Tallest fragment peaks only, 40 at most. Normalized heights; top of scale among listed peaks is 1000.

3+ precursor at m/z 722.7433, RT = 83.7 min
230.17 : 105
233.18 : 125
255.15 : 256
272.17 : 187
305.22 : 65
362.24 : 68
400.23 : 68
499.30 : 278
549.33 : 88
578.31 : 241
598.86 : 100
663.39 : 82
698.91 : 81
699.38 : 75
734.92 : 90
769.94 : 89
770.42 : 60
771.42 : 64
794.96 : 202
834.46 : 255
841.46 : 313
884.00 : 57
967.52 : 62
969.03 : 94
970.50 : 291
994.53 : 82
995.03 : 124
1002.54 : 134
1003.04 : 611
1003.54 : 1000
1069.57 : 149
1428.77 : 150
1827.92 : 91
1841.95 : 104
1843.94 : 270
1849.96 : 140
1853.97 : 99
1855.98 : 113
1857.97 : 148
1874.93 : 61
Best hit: (tmtpro)-GTDSK(tmtpro)VEAAAEVQPR
Estimated confidence: secure
Runners-up: nothing close
Mods: a TMTpro tag on the N-terminus and a TMTpro tag on K5 | Chemical formula: C80[13C]14H158N22[15N]4O31 | Theoretical neutral mass: 2165.1937 Da | Precursor mass error: +6.6 ppm | Intensity explained: 45% | Backbone bonds with an ion: 11 of 14 | Measured neutral mass: 2165.208 Da
Fragment annotation: y2-NH3 255.15 | y2 272.17 | intact tag 305.22 | b1 362.24 | y3 400.23 | y4 499.30 | b5²⁺ 549.33 | b3 578.31 | b6²⁺ 598.86 | b7²⁺ 663.39 | b8²⁺ 698.91 | y6 699.38 | b10²⁺ 769.94 | y7 770.42 | y12²⁺ 794.96 | b11²⁺ 834.46 | y8 841.46 | b12²⁺ 884.00 | y9 970.50 | y10 1069.57

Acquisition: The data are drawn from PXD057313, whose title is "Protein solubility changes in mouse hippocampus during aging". Sample origin: Mus musculus. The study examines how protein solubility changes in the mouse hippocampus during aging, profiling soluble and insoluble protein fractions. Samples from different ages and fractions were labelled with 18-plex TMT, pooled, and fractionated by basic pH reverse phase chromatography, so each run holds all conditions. Proteins were subjected to digestion with trypsin. Acquisition details: instrument Orbitrap Exploris 480, fragmentation HCD.